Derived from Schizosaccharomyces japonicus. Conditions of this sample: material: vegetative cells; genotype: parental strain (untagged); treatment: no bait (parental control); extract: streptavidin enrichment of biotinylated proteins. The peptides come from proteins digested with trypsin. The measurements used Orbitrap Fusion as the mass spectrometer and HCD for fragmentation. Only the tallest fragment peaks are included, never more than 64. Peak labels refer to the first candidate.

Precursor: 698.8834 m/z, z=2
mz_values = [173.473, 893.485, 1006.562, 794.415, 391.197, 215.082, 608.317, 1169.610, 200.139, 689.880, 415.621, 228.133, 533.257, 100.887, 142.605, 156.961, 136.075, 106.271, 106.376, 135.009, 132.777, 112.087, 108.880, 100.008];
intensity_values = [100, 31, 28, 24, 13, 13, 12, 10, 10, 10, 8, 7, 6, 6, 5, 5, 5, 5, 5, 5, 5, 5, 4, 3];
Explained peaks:
y6 608.32
y8 794.42
y9 893.49
y10 1006.56
b2 228.13
b3 391.20
a2 200.14
p-H2O^2 689.88
immonium R-NH3 112.09
immonium Y 136.08
Possible identities:
  NLYIVSVFGTGAR | good, 90%
Formula: C64H101N17O18
Calculated mass: 1395.7510 Da
Share of listed intensity explained: 44%
Bonds covered: 5 of 12
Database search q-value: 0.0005
Measured neutral mass: 1395.752 Da
Residues whose order the peaks leave open: N1-L2, S6-V7, F8-R13